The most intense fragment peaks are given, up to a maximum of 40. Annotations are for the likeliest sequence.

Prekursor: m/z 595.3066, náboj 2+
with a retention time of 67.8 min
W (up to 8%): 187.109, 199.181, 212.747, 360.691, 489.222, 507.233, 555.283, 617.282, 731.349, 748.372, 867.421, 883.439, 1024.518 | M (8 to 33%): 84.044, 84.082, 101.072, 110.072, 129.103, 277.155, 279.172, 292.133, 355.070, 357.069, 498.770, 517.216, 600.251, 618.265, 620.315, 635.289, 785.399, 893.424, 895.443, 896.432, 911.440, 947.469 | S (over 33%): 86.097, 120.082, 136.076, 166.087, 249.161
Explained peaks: 84.044 is immonium Q-NH3; 86.097 is immonium L/I; 101.072 is immonium Q; 110.072 is immonium H; 120.082 is immonium F; 136.076 is immonium Y; 166.087 is y1; 249.161 is a2; 277.155 is b2; 279.172 is y2; 785.399 is y7; 883.439 is a8; 893.424 is b8-H2O; 895.443 is y8-H2O; 896.432 is y8-NH3; 911.440 is b8; 1024.518 is b9
Interpretation: LYQGPHNTLF
Estimated confidence: 90%
Mods: none | Calculated mass: 1188.5928 Da | Mass error: +4.9 ppm | From protein: Integrin alpha-4 (ITGA4, P13612) | Residues: 43-52 | Observed mass: 1188.599 Da | Stretches of unproven order: L1-Y2, G4-T8

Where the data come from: The analysed material came from Homo sapiens. Sample details: extract: MHC class I immunoprecipitated peptides. No enzymatic digestion preceded the measurement of these peptides. Instrument of acquisition: orbitrap.